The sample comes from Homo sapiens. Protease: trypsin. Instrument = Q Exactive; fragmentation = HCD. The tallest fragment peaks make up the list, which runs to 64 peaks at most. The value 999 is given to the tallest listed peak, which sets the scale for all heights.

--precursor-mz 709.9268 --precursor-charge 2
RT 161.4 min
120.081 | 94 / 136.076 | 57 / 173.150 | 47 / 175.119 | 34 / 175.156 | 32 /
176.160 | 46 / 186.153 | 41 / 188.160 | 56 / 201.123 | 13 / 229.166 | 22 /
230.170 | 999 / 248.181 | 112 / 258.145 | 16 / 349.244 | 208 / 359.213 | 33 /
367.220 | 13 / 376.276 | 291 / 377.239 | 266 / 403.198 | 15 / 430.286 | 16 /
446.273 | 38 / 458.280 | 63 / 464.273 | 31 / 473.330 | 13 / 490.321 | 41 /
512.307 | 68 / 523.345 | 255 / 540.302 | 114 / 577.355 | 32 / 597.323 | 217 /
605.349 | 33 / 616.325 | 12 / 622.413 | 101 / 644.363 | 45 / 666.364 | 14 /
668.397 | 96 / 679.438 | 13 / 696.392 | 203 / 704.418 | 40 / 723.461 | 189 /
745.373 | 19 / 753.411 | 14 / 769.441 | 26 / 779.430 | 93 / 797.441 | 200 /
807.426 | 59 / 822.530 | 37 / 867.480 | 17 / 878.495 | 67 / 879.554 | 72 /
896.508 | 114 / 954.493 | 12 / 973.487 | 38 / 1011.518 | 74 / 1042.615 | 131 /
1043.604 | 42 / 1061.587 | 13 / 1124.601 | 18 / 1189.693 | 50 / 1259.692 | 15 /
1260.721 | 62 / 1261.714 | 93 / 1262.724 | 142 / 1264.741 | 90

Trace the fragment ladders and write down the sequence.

Neutral mass 1417.839 Da (precursor m/z 709.9268, 2+).

Stepping through the y ions from the C-terminus, beginning from water plus a proton (19.018):
y1 376.276: +357.258 = K(+229.16)
y2 523.345: +147.069 = F
y3 622.413: +99.068 = V
y4 723.461: +101.048 = T
y5 822.530: +99.069 = V
y6 879.554: +57.024 = G
y7 1042.615: +163.061 = Y
Beyond the last y ion, up to the whole peptide (MH+): 376.23 = F with the terminal +229.16

b series, N-terminal end first, starting from the mass of a proton (1.007):
b1 377.239: +376.232 = F with the terminal +229.16
b2 540.302: +163.063 = Y
b3 597.323: +57.021 = G
b4 696.392: +99.069 = V
b5 797.441: +101.049 = T
b6 896.508: +99.067 = V
The whole peptide (MH+ - H2O) lies 504.33 above the last b ion, matching a gap consistent with F + K(+229.16)

Matched peptide: [TMT6plex]-FYGVTVFK[TMT6plex]. Calculated mass: 1417.838 Da.

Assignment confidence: 99%
Fragment annotation:
230.170,cleaved tag
376.276,y1
377.239,b1
523.345,y2
597.323,b3
349.244,a1
696.392,b4
797.441,b5
723.461,y4
1042.615,y7
540.302,b2
896.508,b6
622.413,y3
668.397,a4
120.081,imm(F)
779.430,b5-H2O
879.554,y6
512.307,a2
878.495,b6-H2O
136.076,imm(Y)
822.530,y5
769.441,a5
258.145,GVT internal
201.123,VT internal